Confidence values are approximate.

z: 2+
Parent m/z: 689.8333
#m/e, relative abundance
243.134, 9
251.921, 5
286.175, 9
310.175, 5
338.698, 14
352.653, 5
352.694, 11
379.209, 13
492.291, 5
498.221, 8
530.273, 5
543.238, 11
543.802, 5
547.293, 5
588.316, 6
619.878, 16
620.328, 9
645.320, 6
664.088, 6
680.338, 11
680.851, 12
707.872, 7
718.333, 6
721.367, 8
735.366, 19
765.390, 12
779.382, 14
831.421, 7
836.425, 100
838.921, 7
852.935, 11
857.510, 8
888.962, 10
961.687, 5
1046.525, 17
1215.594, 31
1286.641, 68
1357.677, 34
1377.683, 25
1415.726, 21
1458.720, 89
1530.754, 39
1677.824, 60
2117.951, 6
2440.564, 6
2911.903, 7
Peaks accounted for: 379.209 = y3, 492.291 = y4, 543.238 = b5, 645.320 = y11-H2O(2+), 735.366 = y6, 836.425 = y7, 1046.525 = y9-NH3
Proposed peptides:
- ADENITDQIGFR (fairly confident)
PTMs: none | Precursor mass error: -0.3 ppm | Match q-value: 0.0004 | Source protein: Beta-glucuronidase (Fjoh_2082, A5FI57) | Residues: 284-295 | Species: Flavobacterium johnsoniae | Stretches of unproven order: A1-I5, D7-Q8, G10-R12

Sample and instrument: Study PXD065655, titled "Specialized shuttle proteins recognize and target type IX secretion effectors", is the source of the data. The sample derives from Flavobacterium johnsoniae. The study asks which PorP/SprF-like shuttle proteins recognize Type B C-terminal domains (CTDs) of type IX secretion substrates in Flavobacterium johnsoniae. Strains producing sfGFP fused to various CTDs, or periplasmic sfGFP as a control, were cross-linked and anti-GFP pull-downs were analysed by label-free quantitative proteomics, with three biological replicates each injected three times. Sample details: strain: CJ1827 (streptomycin-resistant derivative of ATCC 17061); material: cell lysate; medium: Casitone Yeast Extract (CYE); extract: anti-GFP co-immunoprecipitation after DSSO cross-linking. Protease for the digest: trypsin. Instrument | Q Exactive Plus. These are deconvoluted peaks, so an ion of higher charge, the precursor included, can appear at its 1+ m/z.